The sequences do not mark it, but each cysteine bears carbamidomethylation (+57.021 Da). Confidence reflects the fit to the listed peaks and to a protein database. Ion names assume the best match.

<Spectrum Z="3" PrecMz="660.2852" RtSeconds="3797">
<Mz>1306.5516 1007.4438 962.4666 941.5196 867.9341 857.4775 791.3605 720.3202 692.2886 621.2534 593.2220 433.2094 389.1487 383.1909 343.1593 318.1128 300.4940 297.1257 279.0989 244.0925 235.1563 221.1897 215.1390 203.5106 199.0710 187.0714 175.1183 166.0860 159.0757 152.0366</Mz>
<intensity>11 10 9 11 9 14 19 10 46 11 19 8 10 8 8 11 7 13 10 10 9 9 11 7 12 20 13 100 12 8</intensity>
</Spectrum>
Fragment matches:
m/z 166.0860: y1
m/z 692.2886: b6
m/z 187.0714: b2
m/z 791.3605: b7
m/z 593.2220: b5
m/z 297.1257: y2
m/z 159.0757: a2
m/z 318.1128: int(GEM)
m/z 1007.4438: b9
m/z 244.0925: int(DQ)
m/z 389.1487: int(GEMA)
m/z 279.0989: int(DY)
m/z 343.1593: int(DQV)
Call: ADYDQVVSEIGEMASSMF
Match probability: 90%
Modified residues: none; Calculated mass: 1977.8336 Da; Error: +0.1 ppm; Precursor neutral mass: 1977.834 Da

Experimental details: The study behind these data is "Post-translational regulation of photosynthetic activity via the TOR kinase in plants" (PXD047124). Source species: Nicotiana benthamiana. Sample details: material: leaf. The digest was prepared with trypsin. Instrument = Q Exactive; fragmentation = HCD.